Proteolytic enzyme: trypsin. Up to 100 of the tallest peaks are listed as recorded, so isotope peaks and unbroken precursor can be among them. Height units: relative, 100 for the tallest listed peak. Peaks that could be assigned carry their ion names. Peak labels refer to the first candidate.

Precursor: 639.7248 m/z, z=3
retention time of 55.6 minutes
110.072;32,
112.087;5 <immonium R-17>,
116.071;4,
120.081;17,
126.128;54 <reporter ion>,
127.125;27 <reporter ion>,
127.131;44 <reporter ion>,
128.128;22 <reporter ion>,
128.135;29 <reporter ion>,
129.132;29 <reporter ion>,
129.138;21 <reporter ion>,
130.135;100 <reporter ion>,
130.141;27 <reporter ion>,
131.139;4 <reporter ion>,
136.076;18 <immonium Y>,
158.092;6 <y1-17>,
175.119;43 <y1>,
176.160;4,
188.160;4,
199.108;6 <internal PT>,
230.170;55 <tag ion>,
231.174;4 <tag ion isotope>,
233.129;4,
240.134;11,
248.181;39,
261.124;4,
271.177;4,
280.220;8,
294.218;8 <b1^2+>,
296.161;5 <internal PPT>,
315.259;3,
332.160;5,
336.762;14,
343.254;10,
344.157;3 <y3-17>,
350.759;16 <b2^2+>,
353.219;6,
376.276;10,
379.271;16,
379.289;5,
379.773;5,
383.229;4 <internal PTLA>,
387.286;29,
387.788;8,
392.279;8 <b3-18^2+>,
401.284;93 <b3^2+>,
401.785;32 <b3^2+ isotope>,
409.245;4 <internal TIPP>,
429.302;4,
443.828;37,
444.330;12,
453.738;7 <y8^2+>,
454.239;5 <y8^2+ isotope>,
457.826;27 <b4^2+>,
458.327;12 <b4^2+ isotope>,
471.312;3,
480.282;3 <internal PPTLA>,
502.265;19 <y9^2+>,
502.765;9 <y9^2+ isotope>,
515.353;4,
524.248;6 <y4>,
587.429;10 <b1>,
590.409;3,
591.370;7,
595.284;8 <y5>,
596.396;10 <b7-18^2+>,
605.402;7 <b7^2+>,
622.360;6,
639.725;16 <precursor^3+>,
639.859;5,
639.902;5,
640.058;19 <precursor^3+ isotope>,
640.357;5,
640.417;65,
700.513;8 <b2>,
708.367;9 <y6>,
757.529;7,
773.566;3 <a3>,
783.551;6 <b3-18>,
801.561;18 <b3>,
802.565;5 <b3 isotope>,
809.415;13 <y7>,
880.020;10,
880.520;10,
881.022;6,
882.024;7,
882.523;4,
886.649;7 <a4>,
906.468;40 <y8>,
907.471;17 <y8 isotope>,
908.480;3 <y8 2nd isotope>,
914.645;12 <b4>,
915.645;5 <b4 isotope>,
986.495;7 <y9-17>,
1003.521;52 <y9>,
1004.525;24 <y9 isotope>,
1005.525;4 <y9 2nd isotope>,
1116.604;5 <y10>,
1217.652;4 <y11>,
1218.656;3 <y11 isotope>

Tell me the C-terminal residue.
Arginine, R.

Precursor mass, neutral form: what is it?
1916.153 Da, where the mass equals 3 times (m/z − 1.00728).

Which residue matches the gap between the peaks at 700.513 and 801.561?
For a gap of 101.048, the match is threonine (T), with residue mass 101.048.

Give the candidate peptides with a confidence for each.
(+229.16)-K(+229.16)LTIPPTLAYGER [0.99]

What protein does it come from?
Peptidyl-prolyl cis-trans isomerase (Synpcc7942_2354, Q31KN5), residues 139 to 151.